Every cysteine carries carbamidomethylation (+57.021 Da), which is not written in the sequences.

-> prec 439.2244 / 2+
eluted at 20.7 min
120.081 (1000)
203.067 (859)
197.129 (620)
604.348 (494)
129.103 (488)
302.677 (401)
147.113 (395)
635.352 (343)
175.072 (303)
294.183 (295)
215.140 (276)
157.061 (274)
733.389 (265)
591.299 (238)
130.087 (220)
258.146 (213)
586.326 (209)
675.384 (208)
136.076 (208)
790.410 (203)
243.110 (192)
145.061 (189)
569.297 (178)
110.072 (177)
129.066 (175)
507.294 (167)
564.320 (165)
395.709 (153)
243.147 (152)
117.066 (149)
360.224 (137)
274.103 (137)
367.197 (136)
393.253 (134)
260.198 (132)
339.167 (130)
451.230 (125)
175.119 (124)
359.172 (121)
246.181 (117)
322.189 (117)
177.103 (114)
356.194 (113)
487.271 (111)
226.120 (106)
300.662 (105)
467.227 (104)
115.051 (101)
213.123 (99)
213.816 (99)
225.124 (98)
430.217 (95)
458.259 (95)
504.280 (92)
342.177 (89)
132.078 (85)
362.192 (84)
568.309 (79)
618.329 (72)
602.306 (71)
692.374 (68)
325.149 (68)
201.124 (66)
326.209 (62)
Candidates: {"SDAPFNKV": 0.99}
Modifications: none; Monoisotopic mass: 876.4341 Da; Bond coverage: 6 of 7; Source protein: Ribosomal protein L18 (rpl18, Q6DGL0); Position in protein: 39-46; Observed mass: 876.434 Da; Termini: one end was not made by the enzyme
Annotated peaks: imm F 120.081, a2 175.072, b2 203.067, y2 246.181, b3 274.103, y5^2 302.677, int. PFN 359.172, y3 360.224, y7^2 395.709, parent-18^2 430.217, int. PFNK 487.271, y4 507.294, y5 604.348, y6 675.384, y7 790.410

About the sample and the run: The sample was sourced from Danio rerio. Experimental condition: material: gastrointestinal tract. The enzyme used for digestion was trypsin. Instrument: Q Exactive HF (fragmentation by HCD).